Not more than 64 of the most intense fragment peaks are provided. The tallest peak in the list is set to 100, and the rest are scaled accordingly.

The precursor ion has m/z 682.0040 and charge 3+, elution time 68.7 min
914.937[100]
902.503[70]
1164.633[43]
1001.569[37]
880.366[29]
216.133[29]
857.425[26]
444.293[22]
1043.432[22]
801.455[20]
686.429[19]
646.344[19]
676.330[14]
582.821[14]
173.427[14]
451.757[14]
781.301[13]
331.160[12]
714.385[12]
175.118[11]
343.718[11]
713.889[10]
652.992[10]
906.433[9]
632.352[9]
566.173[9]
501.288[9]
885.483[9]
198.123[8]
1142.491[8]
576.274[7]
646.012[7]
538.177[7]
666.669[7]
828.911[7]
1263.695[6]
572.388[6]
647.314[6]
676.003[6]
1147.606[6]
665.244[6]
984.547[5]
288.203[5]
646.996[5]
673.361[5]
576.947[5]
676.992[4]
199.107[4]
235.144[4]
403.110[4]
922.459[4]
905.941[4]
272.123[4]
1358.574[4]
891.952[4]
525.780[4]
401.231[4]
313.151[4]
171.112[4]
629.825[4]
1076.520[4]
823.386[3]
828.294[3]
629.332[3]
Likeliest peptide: SKDGS[Formyl]DYVYVTDNKGVIR 85%
Molecular formula: C88H138N24O32
Mass error: -0.4 ppm
Backbone bonds with an ion: 15 of 17
From protein: Glucan-binding YG repeat protein (ABID13_002364, A0ABV2FXG7)
Residues: 560-577
Stretches of unproven order: S5-D6, G15-V16
Interpreted peaks: y1 175.118, b2-H2O 198.123, b2-NH3 199.107, b2 216.133, y2 288.203, b3-H2O 313.151, b3 331.160, y6++ 343.718, y7++ 401.231, int DGS[Formyl]D 403.110, y4 444.293, y8++ 451.757, y9++ 501.288, y5 572.388, y10++ 582.821, y11++ 632.352, y17+++ 652.992, prec-H2O+++ 676.003, prec-NH3+++ 676.330, y6 686.429, y12++ 713.889, y12++ 13C 714.385, b7 781.301, y7 801.455, y14++ 828.911, y15++ 857.425, b8 880.366, y8-NH3 885.483, y8 902.503, y16-H2O++ 905.941, y16-NH3++ 906.433, y16++ 914.937, y9-NH3 984.547, y9 1001.569, b9 1043.432, b10 1142.491, y10-NH3 1147.606, y10 1164.633, y11 1263.695, b12 1358.574

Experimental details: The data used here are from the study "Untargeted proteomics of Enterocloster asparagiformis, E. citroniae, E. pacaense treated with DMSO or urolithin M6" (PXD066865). Digested with trypsin. The spectra were recorded on Orbitrap Fusion.